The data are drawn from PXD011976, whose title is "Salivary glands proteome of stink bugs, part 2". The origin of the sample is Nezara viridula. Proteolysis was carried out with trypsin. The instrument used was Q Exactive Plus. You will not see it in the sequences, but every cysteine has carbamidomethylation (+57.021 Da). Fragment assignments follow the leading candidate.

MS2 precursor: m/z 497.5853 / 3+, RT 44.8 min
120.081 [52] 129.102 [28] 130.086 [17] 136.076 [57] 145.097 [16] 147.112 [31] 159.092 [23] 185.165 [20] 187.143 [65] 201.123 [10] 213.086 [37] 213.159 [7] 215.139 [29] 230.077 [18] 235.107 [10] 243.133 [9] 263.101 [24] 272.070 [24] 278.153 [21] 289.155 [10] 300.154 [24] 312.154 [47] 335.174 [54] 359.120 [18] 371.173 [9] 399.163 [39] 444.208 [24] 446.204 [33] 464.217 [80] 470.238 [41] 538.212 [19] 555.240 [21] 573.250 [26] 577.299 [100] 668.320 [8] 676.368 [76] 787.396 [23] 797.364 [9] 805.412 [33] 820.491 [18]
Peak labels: y1 at 147.112 | y2 at 278.153 | y3 at 335.174 | y4 at 464.217 | y5 at 577.299 | y5 2+ at 289.155 | y6 at 676.368 | y7 at 805.412 | b2 at 215.139 | b4 at 444.208 | b5 at 573.250 | y1-H2O at 129.102 | y1-NH3 at 130.086 | y4-H2O at 446.204 | y7-H2O at 787.396 | b3-NH3 at 312.154 | b5-H2O at 555.240 | b6-H2O at 668.320 | b7-H2O at 797.364 | a2 at 187.143 | int. VI-CO at 185.165 | int. VI at 213.159 | int. ND at 230.077 | int. EL at 243.133 | int. IEG at 300.154 | int. NDE at 359.120
Sequences that fit:
1) TLNDELEVIEGMK - 0.99
Formula: C63H107N15O24S
Error: +0.4 ppm
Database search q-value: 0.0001